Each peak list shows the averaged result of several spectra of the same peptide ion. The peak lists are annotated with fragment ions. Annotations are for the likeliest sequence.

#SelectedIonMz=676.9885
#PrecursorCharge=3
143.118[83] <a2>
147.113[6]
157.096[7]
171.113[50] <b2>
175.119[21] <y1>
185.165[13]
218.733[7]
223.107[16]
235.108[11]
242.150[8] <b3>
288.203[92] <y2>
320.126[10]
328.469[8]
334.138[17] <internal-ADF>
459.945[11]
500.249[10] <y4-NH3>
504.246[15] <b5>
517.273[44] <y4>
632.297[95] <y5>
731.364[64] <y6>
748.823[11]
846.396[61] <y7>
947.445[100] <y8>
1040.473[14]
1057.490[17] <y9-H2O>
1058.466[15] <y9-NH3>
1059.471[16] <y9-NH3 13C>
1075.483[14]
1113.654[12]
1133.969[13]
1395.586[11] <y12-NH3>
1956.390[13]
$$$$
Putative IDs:
1. GIADFLSSYQTDVDNDLR | 0.99
PTMs: none; Calculated mass: 2027.9436 Da; Intensity explained: 81%; Bonds covered: 10 of 17; Protein's organism: Mus musculus; Residues the ladder does not order: G1-I2, D4-F5, L6-Q10, N15-D16

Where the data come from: Origin (species): Mus musculus. Acquired with HCD fragmentation.